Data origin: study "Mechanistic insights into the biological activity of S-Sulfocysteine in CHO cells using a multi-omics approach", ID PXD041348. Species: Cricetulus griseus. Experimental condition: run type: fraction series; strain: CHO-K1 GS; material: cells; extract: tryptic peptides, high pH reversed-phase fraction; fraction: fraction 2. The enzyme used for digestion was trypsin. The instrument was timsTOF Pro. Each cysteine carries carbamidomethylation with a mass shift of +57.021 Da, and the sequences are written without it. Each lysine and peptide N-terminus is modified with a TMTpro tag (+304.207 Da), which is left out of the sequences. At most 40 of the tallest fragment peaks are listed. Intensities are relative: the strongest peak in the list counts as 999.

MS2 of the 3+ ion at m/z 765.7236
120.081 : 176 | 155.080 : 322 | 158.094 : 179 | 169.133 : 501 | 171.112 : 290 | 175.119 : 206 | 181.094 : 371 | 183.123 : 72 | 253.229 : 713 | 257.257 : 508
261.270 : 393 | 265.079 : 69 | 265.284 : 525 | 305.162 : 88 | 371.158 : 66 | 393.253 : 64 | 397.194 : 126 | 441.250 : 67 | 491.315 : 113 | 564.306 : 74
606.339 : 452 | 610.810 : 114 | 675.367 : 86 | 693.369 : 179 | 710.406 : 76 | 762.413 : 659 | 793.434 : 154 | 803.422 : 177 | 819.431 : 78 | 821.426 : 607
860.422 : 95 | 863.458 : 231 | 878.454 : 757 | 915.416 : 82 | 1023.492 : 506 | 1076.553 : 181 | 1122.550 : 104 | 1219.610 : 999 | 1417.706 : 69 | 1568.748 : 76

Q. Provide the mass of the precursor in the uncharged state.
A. Taking the proton mass 1.00728 off the m/z and then multiplying by 3 gives 2294.149 Da.

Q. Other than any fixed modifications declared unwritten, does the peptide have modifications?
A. None to report.

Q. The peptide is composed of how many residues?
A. A total of 18 residues.

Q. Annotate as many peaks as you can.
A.
175.119	y1 +R
564.306	y4 +FLE
762.413	y6 +PT
863.458	y7 +T
1023.492	y8 +C
1122.550	y9 +V
1219.610	y10 +P
1417.706	y12 +PT
491.315	b2 +SV
606.339	b3 +D
693.369	b4 +S
821.426	b5 +Q
878.454	b6 +G
1076.553	b8 +PT
158.094	y1-NH3
675.367	b4-H2O
803.422	b5-H2O
793.434	a5
155.080	int GP
120.081	imm. F

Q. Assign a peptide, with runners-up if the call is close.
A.
* SVDSQGPTPVCTPTFLER (high, 99%)

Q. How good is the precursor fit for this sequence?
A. The calculated m/z is 765.7252, so the error is -2.1 ppm.

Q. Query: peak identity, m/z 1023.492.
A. mz=1023.492; ion=y8; description=the last 8 residues (CTPTFLER), charge 1+